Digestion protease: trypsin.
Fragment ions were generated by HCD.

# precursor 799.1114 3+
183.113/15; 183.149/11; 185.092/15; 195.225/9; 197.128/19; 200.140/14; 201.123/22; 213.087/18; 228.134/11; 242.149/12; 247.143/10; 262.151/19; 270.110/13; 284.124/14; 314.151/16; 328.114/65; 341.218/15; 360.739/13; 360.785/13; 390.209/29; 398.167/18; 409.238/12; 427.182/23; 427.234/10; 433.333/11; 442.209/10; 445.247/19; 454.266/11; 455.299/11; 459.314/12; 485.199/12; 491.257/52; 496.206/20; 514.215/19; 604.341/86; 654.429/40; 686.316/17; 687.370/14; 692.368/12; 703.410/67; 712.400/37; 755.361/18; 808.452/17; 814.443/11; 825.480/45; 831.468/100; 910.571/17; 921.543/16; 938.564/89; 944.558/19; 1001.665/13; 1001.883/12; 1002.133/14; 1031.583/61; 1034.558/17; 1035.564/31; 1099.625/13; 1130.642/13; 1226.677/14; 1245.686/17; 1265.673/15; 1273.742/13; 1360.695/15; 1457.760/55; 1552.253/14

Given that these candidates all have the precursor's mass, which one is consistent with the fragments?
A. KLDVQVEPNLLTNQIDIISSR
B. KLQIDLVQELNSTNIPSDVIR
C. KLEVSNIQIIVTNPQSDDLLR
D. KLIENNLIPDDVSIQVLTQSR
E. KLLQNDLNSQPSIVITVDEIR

D, sequence KLIENNLIPDDVSIQVLTQSR.

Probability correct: 99%
Peak labels: y2 = 262.151; y3 = 390.209; y4 = 491.257; y5 = 604.341; y6 = 703.410; y7 = 831.468; y8 = 944.558; y9 = 1031.583; y11 = 1245.686; y12 = 1360.695; y13 = 1457.760; b6 = 712.400; b7 = 825.480; b8 = 938.564; b11 = 1265.673; y7-NH3 = 814.443; b7-NH3 = 808.452; b8-NH3 = 921.543; a8 = 910.571; int(SI-H2O) = 183.113; int(PD-CO) = 185.092; int(NL-CO) = 200.140; int(SI) = 201.123; int(PD) = 213.087; int(NL) = 228.134; int(IQ) = 242.149; int(PDD) = 328.114; int(NLI) = 341.218; int(PDDV) = 427.182; int(PDDVS) = 514.215